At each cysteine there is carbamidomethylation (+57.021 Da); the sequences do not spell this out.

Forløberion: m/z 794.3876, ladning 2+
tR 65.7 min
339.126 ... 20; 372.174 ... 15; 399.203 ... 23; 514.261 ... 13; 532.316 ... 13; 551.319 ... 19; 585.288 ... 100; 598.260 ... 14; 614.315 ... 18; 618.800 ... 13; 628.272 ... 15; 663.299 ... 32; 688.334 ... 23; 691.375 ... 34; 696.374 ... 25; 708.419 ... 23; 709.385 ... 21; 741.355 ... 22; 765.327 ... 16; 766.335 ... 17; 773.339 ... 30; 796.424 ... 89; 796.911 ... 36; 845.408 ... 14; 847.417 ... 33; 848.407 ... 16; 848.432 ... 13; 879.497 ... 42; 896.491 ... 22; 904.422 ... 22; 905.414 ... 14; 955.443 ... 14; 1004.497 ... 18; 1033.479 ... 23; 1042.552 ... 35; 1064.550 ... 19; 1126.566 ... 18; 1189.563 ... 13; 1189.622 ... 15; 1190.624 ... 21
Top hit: [Delta:H(2)C(2)]-VLCGGDIYVPEDPK (confidence 40%)
Measured neutral mass: 1586.761 Da
Peak annotations: 585.288: y5 | 847.417: y7 | 1189.563: y11 | 399.203: b3 | 628.272: b6 | 741.355: b7 | 904.422: b8

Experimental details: Sample: Homo sapiens. Sample details: material: esophagogastric junction tissue. The sample was digested using trypsin. Data acquired on autoflex.